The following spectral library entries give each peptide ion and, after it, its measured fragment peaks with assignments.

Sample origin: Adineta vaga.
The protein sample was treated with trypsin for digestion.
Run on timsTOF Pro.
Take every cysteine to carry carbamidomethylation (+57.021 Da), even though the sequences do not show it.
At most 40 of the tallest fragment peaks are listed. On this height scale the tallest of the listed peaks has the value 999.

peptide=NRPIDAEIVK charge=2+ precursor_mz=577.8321
237.0993[17] 246.1812[75][y2] 254.1223[55][b2-NH3] 271.1487[60][b2] 314.1696[15][internal AEI]
326.1693[20][internal PID] 359.2651[36][y3] 398.7014[46][b7^2] 442.7555[25][y8^2] 453.2926[23][a4]
455.2436[23][b8^2] 481.2896[33][b4] 488.3098[23][y4] 524.3282[19] 526.2552[37]
559.3466[110][y5] 560.8118[15] 569.3167[83][precursor-NH3^2] 596.3138[263][b5] 639.3380[41][internal PIDAEI]
650.3314[20][b6-NH3] 651.3256[20] 667.3536[217][b6] 713.4219[15] 768.4019[152][a7]
779.3683[31][b7-NH3] 796.3553[22] 796.3958[999][b7] 796.4284[25] 881.4833[221][a8]
884.5057[133][y8] 892.4460[15][b8-NH3] 909.4789[506][b8] 916.4521[18] 927.3806[35]
928.3879[43] 980.5510[128][a9] 981.5201[14] 1008.5467[234][b9] 1010.5600[49]
Assignment confidence: very strong